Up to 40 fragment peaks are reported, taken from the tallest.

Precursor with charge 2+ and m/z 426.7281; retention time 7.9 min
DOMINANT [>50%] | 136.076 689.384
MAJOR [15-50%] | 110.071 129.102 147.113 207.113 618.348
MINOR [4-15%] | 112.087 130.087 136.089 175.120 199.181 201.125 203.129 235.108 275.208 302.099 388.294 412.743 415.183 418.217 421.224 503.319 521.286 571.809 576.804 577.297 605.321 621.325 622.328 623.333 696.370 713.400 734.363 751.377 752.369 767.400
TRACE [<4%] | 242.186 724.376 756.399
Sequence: YADDLKK
Estimated probability: 99%
Modified residues: none | Elemental formula: C38H61N9O13 | Calculated mass: 851.4389 Da | Mass error: +3.2 ppm | Matched intensity: 68% | Bonds covered: 6 of 6 | From protein: Anaerobic Ribonucleoside-triphosphate reductase (nrdD, Q6M0P2) | Species: Methanococcus maripaludis | Order taken from the database: none
Peak assignments: y1-H2O (129.102), y1-NH3 (130.087), imm. Y (136.076), y1 (147.113), a2 (207.113), b2 (235.108), int. LK (242.186), y2 (275.208), int. ADD (302.099), y3 (388.294), int. ADDL (415.183), precursor-NH3++ (418.217), y4 (503.319), y5 (618.348), y6 (689.384)

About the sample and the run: The study covers Nitratidesulfovibrio vulgaris str. Hildenborough and Methanococcus maripaludis S2. Conditions of this sample: treatment: monoculture; material: whole cells; medium: CCMA medium, anaerobic, 37 °C; time: stationary phase. Protease: trypsin. The spectra come from Orbitrap Exploris 480, and fragmentation was by HCD.